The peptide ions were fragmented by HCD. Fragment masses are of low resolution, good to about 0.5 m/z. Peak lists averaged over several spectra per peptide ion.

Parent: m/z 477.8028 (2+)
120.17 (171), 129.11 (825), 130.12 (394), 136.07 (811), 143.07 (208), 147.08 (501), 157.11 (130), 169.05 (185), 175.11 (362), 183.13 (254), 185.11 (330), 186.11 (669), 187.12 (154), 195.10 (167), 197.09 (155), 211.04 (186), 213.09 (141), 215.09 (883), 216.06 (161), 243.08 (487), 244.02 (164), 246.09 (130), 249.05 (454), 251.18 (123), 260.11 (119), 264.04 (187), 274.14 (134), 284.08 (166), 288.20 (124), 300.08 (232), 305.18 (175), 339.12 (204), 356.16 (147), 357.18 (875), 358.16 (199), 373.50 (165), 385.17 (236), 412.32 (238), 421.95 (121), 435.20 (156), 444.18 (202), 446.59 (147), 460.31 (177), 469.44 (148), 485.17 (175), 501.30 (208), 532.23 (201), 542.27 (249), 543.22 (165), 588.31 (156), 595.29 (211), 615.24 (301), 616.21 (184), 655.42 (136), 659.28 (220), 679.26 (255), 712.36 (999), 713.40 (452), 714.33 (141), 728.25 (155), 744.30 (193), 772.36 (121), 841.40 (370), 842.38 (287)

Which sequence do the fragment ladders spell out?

The neutral mass calculated from the precursor m/z 477.8028 and charge 2+ is 953.591 Da.

y series, read from the C-terminus, starting from water plus a proton (19.018):
y1 147.08: +128.06 = K/Q
y2 260.11: +113.03 = L/I
y3 357.18: +97.07 = P
y4 485.17: +127.99 = K/Q
y5 542.27: +57.10 = G
y6 655.42: +113.15 = L/I
y7 712.36: +56.94 = G
y8 841.40: +129.04 = E
Going from the last y ion to the whole peptide (MH+): 113.20 = L/I

Start at 1.007 (a proton) and follow the b series from the N-terminus:
b2 243.08: +242.07 = a gap that fits E + L/I, or K/Q + N (order open)
b3 300.08: +57.00 = G

Peptide matched to the spectrum: IEGLGKPLK, computed mass 953.591 Da. The masses do not tell L from I or K from Q, so that choice is not read from the ladders.

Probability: 99%
Fragment ions:
y7 712.36
a2 215.09
y3 357.18
y1-H2O 129.11
y1 147.08
b2 243.08
y7 13C 713.40
y8 841.40
y5 542.27
b3 300.08
y3 13C 358.16
y4 485.17
y6 655.42
y2 260.11